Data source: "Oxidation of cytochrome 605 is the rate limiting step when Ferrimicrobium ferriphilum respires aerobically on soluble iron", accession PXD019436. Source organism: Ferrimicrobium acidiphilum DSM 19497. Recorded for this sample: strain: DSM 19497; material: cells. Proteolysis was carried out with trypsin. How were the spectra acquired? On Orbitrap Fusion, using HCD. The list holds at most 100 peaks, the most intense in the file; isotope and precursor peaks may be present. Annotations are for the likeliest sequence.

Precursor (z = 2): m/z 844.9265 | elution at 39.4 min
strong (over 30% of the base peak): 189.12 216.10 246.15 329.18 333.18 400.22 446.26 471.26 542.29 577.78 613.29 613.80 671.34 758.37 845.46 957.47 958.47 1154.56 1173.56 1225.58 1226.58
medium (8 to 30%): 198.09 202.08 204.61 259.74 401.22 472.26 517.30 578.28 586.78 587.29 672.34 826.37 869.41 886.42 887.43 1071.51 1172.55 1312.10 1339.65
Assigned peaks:
189.12	y2
246.15	y3
333.18	y4
446.26	y5
517.30	y6
216.10	b2
329.18	b3
400.22	b4
471.26	b5
542.29	b6
671.34	b7
758.37	b8
886.42	b9
957.47	b10
1071.51	b11
1172.55	b12
198.09	b2-H2O
1225.58	b13-H2O
1339.65	b14-NH3
202.08	int SGG
401.22	b4 13C
472.26	b5 13C
672.34	b7 13C
887.43	b9 13C
958.47	b10 13C
1173.56	b12 13C
1226.58	b13-H2O 13C
Best hit: [+57.0215]-SALAAAESQANTALSGGL (prob. 65%); or another sequence or form (prob. 35%)
Neutral mass: 1687.838 Da